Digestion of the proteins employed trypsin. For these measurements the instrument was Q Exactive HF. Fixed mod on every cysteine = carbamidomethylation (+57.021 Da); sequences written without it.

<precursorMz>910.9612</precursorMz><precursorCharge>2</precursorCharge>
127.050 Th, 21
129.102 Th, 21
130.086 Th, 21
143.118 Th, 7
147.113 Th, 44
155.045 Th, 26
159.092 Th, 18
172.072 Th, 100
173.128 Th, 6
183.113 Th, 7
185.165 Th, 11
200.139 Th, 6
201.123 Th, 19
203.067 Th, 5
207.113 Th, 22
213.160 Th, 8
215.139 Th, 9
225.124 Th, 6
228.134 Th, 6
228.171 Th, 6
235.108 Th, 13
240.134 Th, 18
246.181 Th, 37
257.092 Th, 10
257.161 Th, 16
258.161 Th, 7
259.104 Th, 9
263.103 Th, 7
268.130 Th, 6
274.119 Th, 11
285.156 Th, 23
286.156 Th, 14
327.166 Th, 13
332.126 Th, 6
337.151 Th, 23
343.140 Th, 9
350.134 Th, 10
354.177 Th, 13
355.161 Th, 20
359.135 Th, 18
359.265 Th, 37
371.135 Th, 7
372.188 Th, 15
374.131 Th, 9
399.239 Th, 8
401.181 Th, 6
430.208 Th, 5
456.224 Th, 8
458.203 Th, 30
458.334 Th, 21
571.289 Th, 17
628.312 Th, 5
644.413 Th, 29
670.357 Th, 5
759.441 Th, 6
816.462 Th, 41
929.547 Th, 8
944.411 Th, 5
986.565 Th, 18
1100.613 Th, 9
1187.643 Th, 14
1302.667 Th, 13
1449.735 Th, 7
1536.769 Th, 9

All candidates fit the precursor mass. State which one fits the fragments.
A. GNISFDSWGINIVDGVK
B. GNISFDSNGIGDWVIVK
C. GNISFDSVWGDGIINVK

Final answer: B, GNISFDSNGIGDWVIVK.

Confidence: 99%
Peak identities: y1 at 147.113 | y2 at 246.181 | y3 at 359.265 | y4 at 458.334 | y5 at 644.413 | y6 at 759.441 | y7 at 816.462 | y8 at 929.547 | y9 at 986.565 | y10 at 1100.613 | y11 at 1187.643 | y12 at 1302.667 | y13 at 1449.735 | y14 at 1536.769 | b2 at 172.072 | b3 at 285.156 | b4 at 372.188 | y1-H2O at 129.102 | y1-NH3 at 130.086 | y2-H2O at 228.171 | b2-NH3 at 155.045 | b3-NH3 at 268.130 | b4-H2O at 354.177 | b4-NH3 at 355.161 | a3 at 257.161 | internal-IS-CO at 173.128 | internal-IS-H2O at 183.113 | internal-VI-CO at 185.165 | internal-NI-CO at 200.139 | internal-IS at 201.123 | internal-DS at 203.067 | internal-SF-CO at 207.113 | internal-VI at 213.160 | internal-NI at 228.134 | internal-SF at 235.108 | internal-WV-CO at 258.161 | internal-SNG at 259.104 | internal-FD at 263.103 | internal-WV at 286.156 | internal-SFD-H2O at 332.126 | internal-SFD at 350.134 | internal-GDW at 359.135 | internal-DSNG at 374.131 | internal-WVI at 399.239 | internal-DWV at 401.181 | internal-GDWV at 458.203 | Imm-W at 159.092